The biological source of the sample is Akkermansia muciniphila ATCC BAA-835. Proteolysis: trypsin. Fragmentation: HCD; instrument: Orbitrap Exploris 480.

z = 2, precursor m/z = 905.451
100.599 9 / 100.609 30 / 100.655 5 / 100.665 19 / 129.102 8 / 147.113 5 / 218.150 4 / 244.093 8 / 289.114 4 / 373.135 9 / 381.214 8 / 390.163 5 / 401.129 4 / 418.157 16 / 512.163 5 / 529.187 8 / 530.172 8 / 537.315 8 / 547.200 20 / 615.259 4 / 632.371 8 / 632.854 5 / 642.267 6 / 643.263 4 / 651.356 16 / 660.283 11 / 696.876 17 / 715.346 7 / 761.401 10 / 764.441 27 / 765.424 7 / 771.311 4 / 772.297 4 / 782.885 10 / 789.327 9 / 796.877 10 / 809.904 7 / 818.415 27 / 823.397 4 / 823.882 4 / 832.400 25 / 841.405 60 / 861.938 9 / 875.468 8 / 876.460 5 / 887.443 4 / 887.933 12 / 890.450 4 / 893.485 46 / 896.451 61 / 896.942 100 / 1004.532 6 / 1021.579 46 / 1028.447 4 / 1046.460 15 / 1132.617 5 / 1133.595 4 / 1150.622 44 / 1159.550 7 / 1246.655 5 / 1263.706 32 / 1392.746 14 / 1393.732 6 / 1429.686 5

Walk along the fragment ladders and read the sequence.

For precursor m/z 905.451 and charge 2+: neutral mass 1808.887 Da.

y series, C-terminal end first, starting from the mass of water plus a proton (19.018):
y1 147.113: +128.095 = K
y2 218.150: +71.037 = A
y3 381.214: +163.064 = Y
y4 537.315: +156.101 = R
y5 651.356: +114.041 = N
y6 764.441: +113.085 = L/I
y7 893.485: +129.044 = E
y8 1021.579: +128.094 = K
y9 1150.622: +129.043 = E
y10 1263.706: +113.084 = L/I
y11 1392.746: +129.040 = E
Step from the last y ion to MH+: 417.15 = an unassigned stretch

b ladder from the N-terminus, baseline proton = 1.007:
b 289.114: +288.107 = an unassigned stretch
b 418.157: +129.043 = E
b 547.200: +129.043 = E
b 660.283: +113.083 = L/I
b 789.327: +129.044 = E
b 1046.460: +257.133 = maybe A + W, or E + K, or R + T; order not shown
b 1159.550: +113.090 = L/I
b 1429.686: +270.136 = maybe N + R; order not shown
Remaining mass between the last b ion and MH+ - H2O: 362.20 = an unassigned stretch

What the steps support is <288.107>EELEKELNRYAK; they leave the rest open. Read L as L or I.

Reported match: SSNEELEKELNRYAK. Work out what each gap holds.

288.107: SSN, 288.107 by calculation
The peptide's calculated mass is 1808.890 Da.

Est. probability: 0.99
Annotation:
147.113  y1
218.150  y2
381.214  y3
537.315  y4
651.356  y5
764.441  y6
893.485  y7
1021.579  y8
1150.622  y9
1263.706  y10
1392.746  y11
696.876  y11 2+
761.401  y12 2+
818.415  y13 2+
861.938  y14 2+
289.114  b3
418.157  b4
547.200  b5
660.283  b6
789.327  b7
1046.460  b9
1159.550  b10
1429.686  b12
715.346  b12 2+
796.877  b13 2+
832.400  b14 2+
129.102  y1-H2O
875.468  y7-H2O
876.460  y7-NH3
1132.617  y9-H2O
1133.595  y9-NH3
809.904  y13-NH3 2+
401.129  b4-NH3
529.187  b5-H2O
530.172  b5-NH3
642.267  b6-H2O
643.263  b6-NH3
771.311  b7-H2O
772.297  b7-NH3
1028.447  b9-H2O
823.397  b14-H2O 2+
823.882  b14-NH3 2+
390.163  a4
896.451  precursor-H2O 2+
896.942  precursor-NH3 2+
244.093  int(NE)
373.135  int(NEE)